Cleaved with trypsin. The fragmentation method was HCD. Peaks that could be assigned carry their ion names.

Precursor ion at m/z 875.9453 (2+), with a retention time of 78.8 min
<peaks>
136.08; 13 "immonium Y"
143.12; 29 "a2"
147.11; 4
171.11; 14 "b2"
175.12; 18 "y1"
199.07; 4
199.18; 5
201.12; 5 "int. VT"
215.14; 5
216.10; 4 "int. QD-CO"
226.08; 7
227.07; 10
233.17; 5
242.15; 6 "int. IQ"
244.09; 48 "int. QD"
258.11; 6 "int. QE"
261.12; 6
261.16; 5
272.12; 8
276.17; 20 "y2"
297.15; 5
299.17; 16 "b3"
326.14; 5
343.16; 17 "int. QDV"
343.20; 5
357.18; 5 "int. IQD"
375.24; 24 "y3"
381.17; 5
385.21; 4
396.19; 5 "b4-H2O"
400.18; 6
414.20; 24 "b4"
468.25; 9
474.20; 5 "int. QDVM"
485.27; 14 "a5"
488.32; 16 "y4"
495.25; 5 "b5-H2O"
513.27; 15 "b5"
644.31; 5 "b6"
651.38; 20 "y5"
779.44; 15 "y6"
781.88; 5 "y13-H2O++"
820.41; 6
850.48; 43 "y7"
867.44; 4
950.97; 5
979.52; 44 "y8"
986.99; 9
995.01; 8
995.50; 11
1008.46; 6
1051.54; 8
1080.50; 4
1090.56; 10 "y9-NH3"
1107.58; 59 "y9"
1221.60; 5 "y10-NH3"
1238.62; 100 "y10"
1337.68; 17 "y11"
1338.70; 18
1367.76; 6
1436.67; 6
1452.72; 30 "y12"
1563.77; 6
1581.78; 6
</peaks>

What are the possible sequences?
* GIQDVMQEAQYLVTR: 0.99

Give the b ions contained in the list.
b2, b3, b4, b5 and b6.

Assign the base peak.
That's y10 at m/z 1238.62, in other words the last 10 residues (MQEAQYLVTR), charge 1+.